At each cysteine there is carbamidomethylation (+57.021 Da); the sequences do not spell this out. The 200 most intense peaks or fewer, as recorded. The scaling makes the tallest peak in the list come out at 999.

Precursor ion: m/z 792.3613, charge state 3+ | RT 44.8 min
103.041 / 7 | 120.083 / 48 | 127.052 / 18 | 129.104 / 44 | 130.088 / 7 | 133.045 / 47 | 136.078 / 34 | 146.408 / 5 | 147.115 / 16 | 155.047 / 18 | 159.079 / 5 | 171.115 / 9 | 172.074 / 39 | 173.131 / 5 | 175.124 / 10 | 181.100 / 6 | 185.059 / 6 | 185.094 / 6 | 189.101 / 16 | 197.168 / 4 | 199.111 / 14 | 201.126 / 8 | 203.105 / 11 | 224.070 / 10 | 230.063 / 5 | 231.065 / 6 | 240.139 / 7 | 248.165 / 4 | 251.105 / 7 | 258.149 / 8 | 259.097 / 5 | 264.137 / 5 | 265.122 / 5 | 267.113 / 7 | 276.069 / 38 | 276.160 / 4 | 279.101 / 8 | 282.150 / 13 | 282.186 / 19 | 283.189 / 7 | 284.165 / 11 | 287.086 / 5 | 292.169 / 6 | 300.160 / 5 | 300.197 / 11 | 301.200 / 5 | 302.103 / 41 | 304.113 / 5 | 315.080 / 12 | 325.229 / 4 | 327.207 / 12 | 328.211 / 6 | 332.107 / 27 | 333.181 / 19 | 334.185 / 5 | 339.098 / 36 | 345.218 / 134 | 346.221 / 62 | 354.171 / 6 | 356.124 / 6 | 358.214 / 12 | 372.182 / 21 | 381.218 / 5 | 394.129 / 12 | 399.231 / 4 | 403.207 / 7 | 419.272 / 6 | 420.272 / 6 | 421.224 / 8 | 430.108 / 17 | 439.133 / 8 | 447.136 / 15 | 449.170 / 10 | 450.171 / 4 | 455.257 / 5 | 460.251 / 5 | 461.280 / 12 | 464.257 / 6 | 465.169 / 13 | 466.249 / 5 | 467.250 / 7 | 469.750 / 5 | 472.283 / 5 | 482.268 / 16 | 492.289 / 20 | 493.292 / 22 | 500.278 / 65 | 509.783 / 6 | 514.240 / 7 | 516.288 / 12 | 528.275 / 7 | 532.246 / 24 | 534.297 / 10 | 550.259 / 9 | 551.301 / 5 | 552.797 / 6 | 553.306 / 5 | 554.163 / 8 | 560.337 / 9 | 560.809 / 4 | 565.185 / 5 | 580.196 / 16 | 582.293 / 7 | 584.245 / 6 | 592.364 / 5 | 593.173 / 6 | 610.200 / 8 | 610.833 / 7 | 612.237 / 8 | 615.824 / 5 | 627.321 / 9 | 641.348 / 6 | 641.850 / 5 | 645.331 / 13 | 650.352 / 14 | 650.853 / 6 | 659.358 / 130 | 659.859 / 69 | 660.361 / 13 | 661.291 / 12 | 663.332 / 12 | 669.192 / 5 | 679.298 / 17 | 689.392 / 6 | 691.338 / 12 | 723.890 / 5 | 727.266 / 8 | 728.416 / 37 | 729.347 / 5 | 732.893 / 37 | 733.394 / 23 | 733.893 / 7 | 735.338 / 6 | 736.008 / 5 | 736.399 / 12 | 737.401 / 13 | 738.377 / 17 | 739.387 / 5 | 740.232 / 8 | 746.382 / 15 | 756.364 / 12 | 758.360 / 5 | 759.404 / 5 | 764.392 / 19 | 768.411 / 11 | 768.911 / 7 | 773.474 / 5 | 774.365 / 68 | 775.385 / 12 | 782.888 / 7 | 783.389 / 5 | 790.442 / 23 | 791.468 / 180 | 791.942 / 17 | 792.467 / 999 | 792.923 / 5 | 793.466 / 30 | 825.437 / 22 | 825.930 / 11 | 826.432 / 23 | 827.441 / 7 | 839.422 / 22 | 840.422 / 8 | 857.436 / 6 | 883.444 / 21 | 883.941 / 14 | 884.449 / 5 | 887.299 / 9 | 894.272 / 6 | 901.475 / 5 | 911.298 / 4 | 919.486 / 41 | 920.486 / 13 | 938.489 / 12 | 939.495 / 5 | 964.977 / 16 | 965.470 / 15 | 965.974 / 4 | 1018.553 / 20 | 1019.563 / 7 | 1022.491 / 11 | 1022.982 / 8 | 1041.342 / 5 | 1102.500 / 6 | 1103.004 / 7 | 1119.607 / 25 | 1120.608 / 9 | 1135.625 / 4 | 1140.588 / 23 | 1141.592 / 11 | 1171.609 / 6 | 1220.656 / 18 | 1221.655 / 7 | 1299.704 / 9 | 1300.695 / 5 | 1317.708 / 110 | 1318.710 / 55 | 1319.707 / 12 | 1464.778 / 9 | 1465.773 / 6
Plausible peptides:
1. GNCDYDDAFPTTVETEVKGEK 0.99
Mods: only the fixed ones
Molecular formula: C100H151N25O40S
Theoretical neutral mass: 2374.0271 Da
Explained intensity: 33%
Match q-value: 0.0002
Protein match: Phosphoesterase (CKN69_12920, A0A2R8A1R2)
Observed mass: 2374.062 Da
Order not fixed by the main ion series: G1-N2, E16-V17
Interpreted peaks: imm(F) = 120.083 | y1-H2O = 129.104 | y1-NH3 = 130.088 | imm(C(cam)) = 133.045 | imm(Y) = 136.078 | y1 = 147.115 | b2-NH3 = 155.047 | b2 = 172.074 | y2-H2O = 258.149 | y2 = 276.160 | int(PTT-H2O) = 282.150 | int(PTT) = 300.160 | int(DDA) = 302.103 | a3 = 304.113 | b3-NH3 = 315.080 | b3 = 332.107 | y3 = 333.181 | y3 isotope = 334.185 | int(DYD) = 394.129 | int(PTTV) = 399.231 | b4-NH3 = 430.108 | int(CDY) = 439.133 | b4 = 447.136 | int(DDAF) = 449.170 | int(DDAF) isotope = 450.171 | y8++ = 460.251 | y4 = 461.280 | int(YDDA) = 465.169 | y9++ = 509.783 | int(PTTVE) = 528.275 | y10-H2O++ = 551.301 | int(CDYD) = 554.163 | b5-NH3 = 593.173 | b5 = 610.200 | y11++ = 610.833 | y12-H2O++ = 650.352 | y12-H2O++ isotope = 650.853 | y12++ = 659.358 | y12++ isotope = 659.859 | y12++ 2nd isotope = 660.361 | y6 = 689.392 | y13-H2O++ = 723.890 | y13++ = 732.893 | y13++ isotope = 733.394 | y13++ 2nd isotope = 733.893 | y19+++ = 735.338 | y14-H2O++ = 759.404 | y14++ = 768.411 | y14++ isotope = 768.911 | y7 = 790.442 | y16++ = 883.444 | y16++ isotope = 883.941 | y16++ 2nd isotope = 884.449 | b8-NH3 = 894.272 | y8-H2O = 901.475 | b8 = 911.298 | y8 = 919.486 | y8 isotope = 920.486 | y17++ = 964.977 | y9 = 1018.553 | y9 isotope = 1019.563 | y18++ = 1022.491 | b9-NH3 = 1041.342 | y19++ = 1102.500 | y19++ isotope = 1103.004 | y10 = 1119.607 | y10 isotope = 1120.608 | y11 = 1220.656 | y11 isotope = 1221.655 | y12-H2O = 1299.704 | y12 = 1317.708 | y12 isotope = 1318.710 | y12 2nd isotope = 1319.707 | y13 = 1464.778 | y13 isotope = 1465.773

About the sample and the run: Experimental condition: material: bacterial cells; medium: meat simulation medium; time: exponential growth phase. Digested with trypsin. For these measurements the instrument was Q Exactive HF-X and fragmentation was done by HCD.